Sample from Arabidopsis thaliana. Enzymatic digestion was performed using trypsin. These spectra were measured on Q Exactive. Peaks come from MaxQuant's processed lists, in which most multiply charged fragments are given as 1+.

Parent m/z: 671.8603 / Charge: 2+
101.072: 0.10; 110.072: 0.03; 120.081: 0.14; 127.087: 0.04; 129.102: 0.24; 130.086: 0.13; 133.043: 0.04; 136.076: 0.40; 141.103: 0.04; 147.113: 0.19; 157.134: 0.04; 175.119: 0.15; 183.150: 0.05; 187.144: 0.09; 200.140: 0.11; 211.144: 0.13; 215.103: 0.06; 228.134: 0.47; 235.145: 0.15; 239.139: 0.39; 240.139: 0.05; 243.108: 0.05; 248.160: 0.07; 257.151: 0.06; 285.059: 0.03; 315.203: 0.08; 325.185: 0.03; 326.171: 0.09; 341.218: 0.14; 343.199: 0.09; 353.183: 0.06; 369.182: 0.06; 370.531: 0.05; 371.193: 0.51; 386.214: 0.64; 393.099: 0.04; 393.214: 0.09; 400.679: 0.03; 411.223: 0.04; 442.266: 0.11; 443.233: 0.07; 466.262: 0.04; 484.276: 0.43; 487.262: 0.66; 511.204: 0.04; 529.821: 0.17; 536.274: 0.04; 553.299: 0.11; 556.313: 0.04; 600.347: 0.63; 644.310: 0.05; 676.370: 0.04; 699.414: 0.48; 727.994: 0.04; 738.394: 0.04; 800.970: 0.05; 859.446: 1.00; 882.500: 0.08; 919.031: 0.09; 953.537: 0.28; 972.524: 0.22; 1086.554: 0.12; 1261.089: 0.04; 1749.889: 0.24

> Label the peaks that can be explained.
175.119 y1+, 386.214 y3+, 487.262 y4+, 600.347 y5+, 699.414 y6+, 859.446 y7+, 972.524 y8+, 257.151 b2+, 371.193 b3+, 484.276 b4+, 644.310 b5+, 239.139 b2-H2O+, 353.183 b3-H2O+, 466.262 b4-H2O+, 343.199 a3+, 200.140 int. LN-CO, 228.134 int. LN, 341.218 int. LNL, 133.043 imm(C(cam))

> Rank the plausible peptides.
(ac)-TLNLC(cam)VLTPNR
Probability: 0.99
Alternatives: none in contention

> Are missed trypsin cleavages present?
Missed cleavages: none.

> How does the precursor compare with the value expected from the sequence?
By calculation the m/z is 671.8610, which means an error of -1.1 ppm.

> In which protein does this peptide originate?
ATP synthase epsilon chain, chloroplastic (atpE, P09468), residues 2 to 12.